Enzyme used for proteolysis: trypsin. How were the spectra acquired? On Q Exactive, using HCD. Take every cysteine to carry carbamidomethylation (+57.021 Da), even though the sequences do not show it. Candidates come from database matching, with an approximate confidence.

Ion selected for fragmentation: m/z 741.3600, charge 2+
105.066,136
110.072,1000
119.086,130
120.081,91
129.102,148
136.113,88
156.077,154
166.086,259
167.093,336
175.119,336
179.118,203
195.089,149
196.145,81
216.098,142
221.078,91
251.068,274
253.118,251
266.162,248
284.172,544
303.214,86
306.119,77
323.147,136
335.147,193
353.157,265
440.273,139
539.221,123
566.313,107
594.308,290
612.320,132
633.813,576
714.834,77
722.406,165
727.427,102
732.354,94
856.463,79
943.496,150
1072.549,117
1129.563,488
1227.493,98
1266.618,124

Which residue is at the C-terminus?
R = arginine.

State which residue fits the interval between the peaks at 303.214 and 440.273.
The match is histidine (H): gap 137.059, residue mass 137.059.

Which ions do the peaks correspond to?
  175.119 y1 +R
  303.214 y2 +K
  440.273 y3 +H
  727.427 y6 +STV
  856.463 y7 +E
  943.496 y8 +S
  1072.549 y9 +E
  1129.563 y10 +G
  1266.618 y11 +H
  633.813 y11++
  216.098 b2 +SQ
  353.157 b3 +H
  539.221 b5 +GE
  335.147 b3-H2O
  732.354 prec-H2O++
  167.093 HG-CO internal
  195.089 HG internal
  266.162 HK internal
  323.147 QHG internal
  110.072 immonium H

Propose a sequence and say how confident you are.
SQHGESESTVHKR
Confidence: 99%

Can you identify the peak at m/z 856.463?
The ion at m/z 856.463 is y7, corresponding to the last 7 residues (ESTVHKR), charge 1+.